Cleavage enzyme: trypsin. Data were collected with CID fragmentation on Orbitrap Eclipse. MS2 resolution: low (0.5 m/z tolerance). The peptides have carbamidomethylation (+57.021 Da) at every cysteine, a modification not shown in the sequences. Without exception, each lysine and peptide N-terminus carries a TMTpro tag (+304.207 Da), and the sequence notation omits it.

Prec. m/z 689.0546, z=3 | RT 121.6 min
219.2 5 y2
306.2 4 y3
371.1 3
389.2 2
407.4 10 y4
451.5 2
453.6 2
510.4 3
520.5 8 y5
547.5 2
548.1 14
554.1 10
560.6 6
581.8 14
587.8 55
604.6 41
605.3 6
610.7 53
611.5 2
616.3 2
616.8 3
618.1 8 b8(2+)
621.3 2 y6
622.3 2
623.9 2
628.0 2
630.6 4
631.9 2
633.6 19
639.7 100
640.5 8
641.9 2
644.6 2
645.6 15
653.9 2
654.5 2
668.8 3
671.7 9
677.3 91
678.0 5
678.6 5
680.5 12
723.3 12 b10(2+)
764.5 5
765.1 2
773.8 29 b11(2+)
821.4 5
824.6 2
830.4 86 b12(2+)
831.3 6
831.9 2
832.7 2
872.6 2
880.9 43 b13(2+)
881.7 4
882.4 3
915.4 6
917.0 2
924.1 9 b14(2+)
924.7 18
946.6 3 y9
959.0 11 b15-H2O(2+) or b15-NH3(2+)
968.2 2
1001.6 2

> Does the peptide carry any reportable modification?
No modifications to list.

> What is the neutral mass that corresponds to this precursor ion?
In daltons, 2064.142, from (m/z − 1.00728) × 3.

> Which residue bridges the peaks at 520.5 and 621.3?
The step is 100.8; threonine (T) has residue mass 101.0 and matches it.

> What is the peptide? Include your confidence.
YRIPADVDPLTITSSL, probability 99%

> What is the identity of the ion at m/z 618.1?
The ion b8(2+) accounts for m/z 618.1: the first 8 residues (YRIPADVD), charge 2+.

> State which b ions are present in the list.
b8, b10, b11, b12, b13 and b14.

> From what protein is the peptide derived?
Alpha-crystallin B chain (Cryab, P23927), residues 122 to 137.